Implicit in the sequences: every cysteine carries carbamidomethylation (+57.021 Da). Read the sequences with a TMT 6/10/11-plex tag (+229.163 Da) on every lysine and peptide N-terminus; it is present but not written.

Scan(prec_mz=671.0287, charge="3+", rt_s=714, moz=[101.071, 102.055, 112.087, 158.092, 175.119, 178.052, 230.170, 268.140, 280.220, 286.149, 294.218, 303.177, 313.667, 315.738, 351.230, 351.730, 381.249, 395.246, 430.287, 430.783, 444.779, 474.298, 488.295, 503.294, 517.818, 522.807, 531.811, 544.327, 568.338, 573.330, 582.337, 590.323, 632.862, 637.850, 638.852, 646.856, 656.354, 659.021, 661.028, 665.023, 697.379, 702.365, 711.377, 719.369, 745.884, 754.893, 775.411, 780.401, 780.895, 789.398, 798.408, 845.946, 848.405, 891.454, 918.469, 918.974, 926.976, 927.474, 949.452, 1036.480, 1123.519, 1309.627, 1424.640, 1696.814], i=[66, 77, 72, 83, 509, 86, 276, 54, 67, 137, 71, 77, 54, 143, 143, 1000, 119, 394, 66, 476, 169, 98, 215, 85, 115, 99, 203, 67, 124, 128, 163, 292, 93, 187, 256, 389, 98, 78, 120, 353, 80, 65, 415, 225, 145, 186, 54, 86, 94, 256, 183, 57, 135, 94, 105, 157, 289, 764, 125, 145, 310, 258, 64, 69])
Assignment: KDSVSSTEESSLQR
Estimated confidence: 0.99
Could also be: none
Elemental formula: C77[13C]8H145N21[15N]2O32
Mass error: +0.4 ppm
Backbone bonds with an ion: 13 of 13
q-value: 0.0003
Organism: Gallus gallus
Measured neutral mass: 2010.064 Da
Stretches of unproven order: none
Peak annotations: y(1) = 175.12, y(2) = 303.18, y(4) = 503.29, y(5) = 590.32, y(6) = 719.37, y(7) = 848.41, y(8) = 949.45, y(9) = 1036.48, y(10) = 1123.52, y(12) = 1309.63, y(13) = 1424.64, b(1)++ = 294.22, b(2)++ = 351.73, b(3)++ = 395.25, b(4)++ = 444.78, b(5)++ = 488.30, b(6)++ = 531.81, b(7)++ = 582.34, b(8)++ = 646.86, b(9)++ = 711.38, b(10)++ = 754.89, b(11)++ = 798.41, b(13)++ = 918.97, y(1)-NH3 = 158.09, y(2)-NH3 = 286.15, b(6)-H2O++ = 522.81, b(7)-H2O++ = 573.33, b(8)-H2O++ = 637.85, b(9)-H2O++ = 702.37, b(10)-H2O++ = 745.88, b(11)-H2O++ = 789.40, b(12)-H2O++ = 845.95, parent-H2O+++ = 665.02, imm. Q = 101.07, imm. E = 102.06, imm. R-NH3 = 112.09, whole tag = 230.17

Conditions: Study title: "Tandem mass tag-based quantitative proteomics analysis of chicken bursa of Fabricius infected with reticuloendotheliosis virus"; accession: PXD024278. The sample comes from Gallus gallus. Recorded for this sample: strain: specific-pathogen-free chicken; material: bursa of Fabricius; fraction: 5. The enzyme used for digestion was trypsin. Peptides were fragmented with HCD and the spectra were recorded on Q Exactive Plus.